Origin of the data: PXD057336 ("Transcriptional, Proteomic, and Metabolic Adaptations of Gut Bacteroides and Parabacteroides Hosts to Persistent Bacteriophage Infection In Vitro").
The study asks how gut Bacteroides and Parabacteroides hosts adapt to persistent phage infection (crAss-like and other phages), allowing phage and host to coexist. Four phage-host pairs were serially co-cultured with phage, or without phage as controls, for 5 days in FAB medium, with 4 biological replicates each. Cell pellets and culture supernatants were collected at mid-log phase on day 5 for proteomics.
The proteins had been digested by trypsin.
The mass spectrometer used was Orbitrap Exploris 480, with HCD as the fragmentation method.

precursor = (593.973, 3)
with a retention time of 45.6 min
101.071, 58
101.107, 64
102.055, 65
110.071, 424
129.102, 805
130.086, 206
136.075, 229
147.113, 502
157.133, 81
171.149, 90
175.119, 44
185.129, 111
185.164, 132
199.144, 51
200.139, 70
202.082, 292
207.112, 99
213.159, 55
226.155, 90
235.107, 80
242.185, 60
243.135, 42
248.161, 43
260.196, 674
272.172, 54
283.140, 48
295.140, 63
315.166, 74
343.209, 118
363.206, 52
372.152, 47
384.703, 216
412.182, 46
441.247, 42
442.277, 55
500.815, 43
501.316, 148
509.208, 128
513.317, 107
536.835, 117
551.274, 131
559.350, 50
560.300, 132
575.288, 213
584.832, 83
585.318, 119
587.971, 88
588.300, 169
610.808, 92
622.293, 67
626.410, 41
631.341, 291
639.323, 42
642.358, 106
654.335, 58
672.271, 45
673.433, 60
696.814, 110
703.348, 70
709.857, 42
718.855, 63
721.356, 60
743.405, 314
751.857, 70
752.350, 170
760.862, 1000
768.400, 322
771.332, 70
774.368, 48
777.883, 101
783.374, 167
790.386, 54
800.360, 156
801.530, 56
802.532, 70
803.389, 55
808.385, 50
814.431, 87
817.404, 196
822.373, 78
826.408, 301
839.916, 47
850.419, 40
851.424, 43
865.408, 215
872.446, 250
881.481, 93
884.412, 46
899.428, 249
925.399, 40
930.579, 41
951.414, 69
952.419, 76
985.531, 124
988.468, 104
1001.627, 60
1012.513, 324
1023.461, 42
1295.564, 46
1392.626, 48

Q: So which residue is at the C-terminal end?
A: K, that is, lysine.

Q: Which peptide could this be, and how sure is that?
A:
1. KPGQEMEVIHAGQDIK | 0.99

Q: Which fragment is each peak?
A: 760.862 (b14++), 129.102 (y1-H2O), 260.196 (y2), 147.113 (y1), 110.071 (immonium H), 1012.513 (b9), 768.400 (y7), 826.408 (y15++), 631.341 (y6), 899.428 (b8), 384.703 (y7++), 575.288 (b10++), 130.086 (y1-NH3), 817.404 (b15++), 752.350 (b14-NH3++), 588.300 (p-NH3+++), 800.360 (b7), 185.164 (int(VI-CO)), 560.300 (y5), 551.274 (y15+++), 777.883 (y14++), 881.481 (y8), 610.808 (b11++), 226.155 (b2), 587.971 (p-H2O+++), 703.348 (b13++), 751.857 (b14-H2O++), 102.055 (immonium E), 101.107 (a1), 242.185 (y2-H2O), 101.071 (immonium Q), 213.159 (int(VI)), 283.140 (int(PGQ)), 372.152 (int(AGQD)), 412.182 (int(PGQE)), 639.323 (b12++), 441.247 (y8++)